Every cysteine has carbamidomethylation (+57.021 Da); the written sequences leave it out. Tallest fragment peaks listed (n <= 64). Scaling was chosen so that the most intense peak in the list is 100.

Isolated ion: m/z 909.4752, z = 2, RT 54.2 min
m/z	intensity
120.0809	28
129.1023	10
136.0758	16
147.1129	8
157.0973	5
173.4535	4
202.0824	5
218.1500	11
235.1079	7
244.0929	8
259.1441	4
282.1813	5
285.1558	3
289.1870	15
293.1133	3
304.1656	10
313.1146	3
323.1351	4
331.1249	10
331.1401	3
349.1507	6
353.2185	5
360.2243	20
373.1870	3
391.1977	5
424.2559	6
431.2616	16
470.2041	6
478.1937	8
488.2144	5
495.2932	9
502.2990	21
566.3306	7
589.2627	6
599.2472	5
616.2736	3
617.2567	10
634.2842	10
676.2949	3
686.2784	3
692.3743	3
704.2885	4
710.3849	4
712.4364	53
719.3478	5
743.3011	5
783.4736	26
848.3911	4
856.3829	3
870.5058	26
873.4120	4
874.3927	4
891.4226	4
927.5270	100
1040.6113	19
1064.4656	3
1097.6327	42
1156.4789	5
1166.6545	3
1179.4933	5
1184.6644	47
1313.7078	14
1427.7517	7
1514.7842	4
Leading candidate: GVFSNESGLGSAPIAAAAAK
Probability correct: 0.99
Chemical formula: C79H128N22O27
Monoisotopic mass: 1816.9319 Da
Cleavages seen: 17 of 19
Precursor neutral mass: 1816.936 Da
Residues the ladder does not order: G1-V2, P13-I14
Fragment assignments: 120.0809 (imm. F), 129.1023 (a2), 147.1129 (y1), 157.0973 (b2), 202.0824 (internal SN), 218.1500 (y2), 235.1079 (internal FS), 244.0929 (internal NE), 282.1813 (internal API), 285.1558 (internal AAAA), 289.1870 (y3), 304.1656 (b3), 313.1146 (internal SNE-18), 331.1249 (internal SNE), 331.1401 (internal FSN-18), 349.1507 (internal FSN), 353.2185 (internal APIA), 360.2243 (y4), 373.1870 (b4-18), 391.1977 (b4), 424.2559 (internal PIAAA), 431.2616 (y5), 478.1937 (internal FSNE), 488.2144 (b5-17), 495.2932 (internal PIAAAA), 502.2990 (y6), 616.2736 (b6-18), 617.2567 (b6-17), 634.2842 (b6), 704.2885 (b7-17), 712.4364 (y8), 783.4736 (y9), 870.5058 (y10), 873.4120 (b9-18), 874.3927 (b9-17), 891.4226 (b9), 927.5270 (y11), 1040.6113 (y12), 1097.6327 (y13), 1166.6545 (y14-18), 1184.6644 (y14), 1313.7078 (y15), 1427.7517 (y16), 1514.7842 (y17)

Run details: Species in the dataset: Sulfurospirillum multivorans and Sulfurospirillum cavolei NBRC 109482. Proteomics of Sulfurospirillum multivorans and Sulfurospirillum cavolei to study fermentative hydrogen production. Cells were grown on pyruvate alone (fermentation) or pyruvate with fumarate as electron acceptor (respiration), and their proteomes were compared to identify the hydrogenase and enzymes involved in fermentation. Experimental condition: material: cells; extract: crude extract, short SDS gel cleanup. The peptides come from proteins digested with trypsin. Instrument used: Orbitrap Fusion. Fragmentation used: HCD.